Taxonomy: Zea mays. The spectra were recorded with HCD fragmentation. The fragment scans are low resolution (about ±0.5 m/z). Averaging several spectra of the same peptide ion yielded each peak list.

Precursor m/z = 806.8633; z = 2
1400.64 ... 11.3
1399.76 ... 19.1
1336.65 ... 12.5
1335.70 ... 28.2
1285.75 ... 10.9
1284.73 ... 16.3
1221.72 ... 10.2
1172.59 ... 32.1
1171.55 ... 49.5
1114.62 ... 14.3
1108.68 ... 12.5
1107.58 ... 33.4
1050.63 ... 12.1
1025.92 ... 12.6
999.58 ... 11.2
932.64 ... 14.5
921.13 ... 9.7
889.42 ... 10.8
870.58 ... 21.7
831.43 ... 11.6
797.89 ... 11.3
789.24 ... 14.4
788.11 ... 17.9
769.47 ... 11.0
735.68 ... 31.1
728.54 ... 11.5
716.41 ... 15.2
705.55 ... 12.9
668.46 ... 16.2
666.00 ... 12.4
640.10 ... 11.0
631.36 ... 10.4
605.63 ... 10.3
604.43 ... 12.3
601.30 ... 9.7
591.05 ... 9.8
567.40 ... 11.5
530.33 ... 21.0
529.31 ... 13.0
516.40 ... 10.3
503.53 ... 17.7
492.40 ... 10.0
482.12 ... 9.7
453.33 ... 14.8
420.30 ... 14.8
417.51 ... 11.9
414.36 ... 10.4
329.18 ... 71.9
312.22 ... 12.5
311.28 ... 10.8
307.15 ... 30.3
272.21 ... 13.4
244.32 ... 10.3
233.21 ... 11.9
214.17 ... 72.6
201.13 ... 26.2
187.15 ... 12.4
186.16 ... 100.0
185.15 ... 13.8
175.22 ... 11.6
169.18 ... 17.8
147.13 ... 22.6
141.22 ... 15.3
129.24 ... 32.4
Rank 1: NVDLGDETTTM(ox)IC(cam)K
Match probability: 99%
Lower-ranked matches: none
Modifications: oxidation on M11 and carbamidomethylation on C13 | Monoisotopic mass: 1611.7120 Da | Matched intensity: 51% | Bonds covered: 12 of 13
Explained peaks: 129.24: y1-H2O, 147.13: y1, 186.16: a2, 214.17: b2, 307.15: y2, 311.28: b3-H2O, 312.22: b3-NH3, 329.18: b3, 414.36: a4, 420.30: y3, 567.40: y4, 668.46: y5, 769.47: y6, 797.89: p-H2O^2, 870.58: y7, 999.58: y8, 1114.62: y9, 1171.55: y10, 1172.59: y10 13C, 1284.73: y11, 1285.75: y11 13C, 1399.76: y12, 1400.64: y12 13C